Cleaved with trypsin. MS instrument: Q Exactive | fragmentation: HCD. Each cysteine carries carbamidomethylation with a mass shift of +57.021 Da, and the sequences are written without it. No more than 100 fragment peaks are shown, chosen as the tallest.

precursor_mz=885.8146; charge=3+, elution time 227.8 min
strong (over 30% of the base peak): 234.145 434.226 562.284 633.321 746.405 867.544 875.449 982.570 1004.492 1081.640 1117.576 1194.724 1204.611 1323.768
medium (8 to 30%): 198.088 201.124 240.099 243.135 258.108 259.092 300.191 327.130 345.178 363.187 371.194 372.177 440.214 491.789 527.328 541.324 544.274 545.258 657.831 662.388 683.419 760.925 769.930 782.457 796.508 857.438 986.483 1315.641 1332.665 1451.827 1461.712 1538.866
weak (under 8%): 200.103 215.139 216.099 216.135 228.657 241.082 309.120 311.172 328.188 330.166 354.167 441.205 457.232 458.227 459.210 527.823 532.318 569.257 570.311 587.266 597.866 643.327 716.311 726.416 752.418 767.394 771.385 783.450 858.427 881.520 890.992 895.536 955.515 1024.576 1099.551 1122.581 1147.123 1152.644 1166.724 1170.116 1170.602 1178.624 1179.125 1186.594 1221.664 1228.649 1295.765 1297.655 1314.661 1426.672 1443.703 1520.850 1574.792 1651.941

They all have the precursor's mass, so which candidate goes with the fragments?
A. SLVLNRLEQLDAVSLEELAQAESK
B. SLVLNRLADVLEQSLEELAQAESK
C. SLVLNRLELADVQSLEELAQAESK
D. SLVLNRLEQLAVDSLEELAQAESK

B, sequence SLVLNRLADVLEQSLEELAQAESK. Matched b and y ion counts: 24 for A, 35 for B, 27 for C and 24 for D.

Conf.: 0.99
Assigned peaks:
- y_2 +SK, 234.145
- y_3 +E, 363.187
- y_4 +A, 434.226
- y_5 +Q, 562.284
- y_6 +A, 633.321
- y_7 +L, 746.405
- y_8 +E, 875.449
- y_9 +E, 1004.492
- y_10 +L, 1117.576
- y_11 +S, 1204.611
- y_12 +Q, 1332.665
- y_13 +E, 1461.712
- y_14 +L, 1574.792
- y_21 2+, 1178.624
- b_2 +SL, 201.124
- b_3 +V, 300.191
- b_6 +LNR, 683.419
- b_7 +L, 796.508
- b_8 +A, 867.544
- b_9 +D, 982.570
- b_9 2+, 491.789
- b_10 +V, 1081.640
- b_10 2+, 541.324
- b_11 +L, 1194.724
- b_11 2+, 597.866
- b_12 +E, 1323.768
- b_12 2+, 662.388
- b_13 +Q, 1451.827
- b_13 2+, 726.416
- b_14 +S, 1538.866
- b_14 2+, 769.930
- b_15 +L, 1651.941
- b_16 2+ +E, 890.992
- b_17 2+ +E, 955.515
- b_21 2+, 1147.123
- y_2-H2O, 216.135
- y_3-H2O, 345.178
- y_5-H2O, 544.274
- y_5-NH3, 545.258
- y_8-H2O, 857.438
- y_8-NH3, 858.427
- y_9-H2O, 986.483
- y_11-H2O, 1186.594
- y_12-H2O, 1314.661
- y_12-NH3, 1315.641
- y_12-H2O 2+, 657.831
- y_13-H2O, 1443.703
- y_21-NH3 2+, 1170.116
- b_10-H2O 2+, 532.318
- b_14-H2O, 1520.850
- b_14-H2O 2+, 760.925
- a_11, 1166.724
- a_12, 1295.765
- internal-QS-H2O, 198.088
- internal-AQ, 200.103
- internal-LE-CO, 215.139
- internal-QS, 216.099
- internal-EQ-H2O, 240.099
- internal-EE-H2O, 241.082
- internal-LE, 243.135
- internal-EQ, 258.108
- internal-EE, 259.092
- internal-DVL, 328.188
- internal-SLE, 330.166
- internal-LEE-H2O, 354.167
- internal-LEQ, 371.194
- internal-LEE, 372.177
- internal-DVLE, 457.232
- internal-LEQS, 458.227
- internal-SLEE, 459.210
- y_21 2+ M+1, 1179.125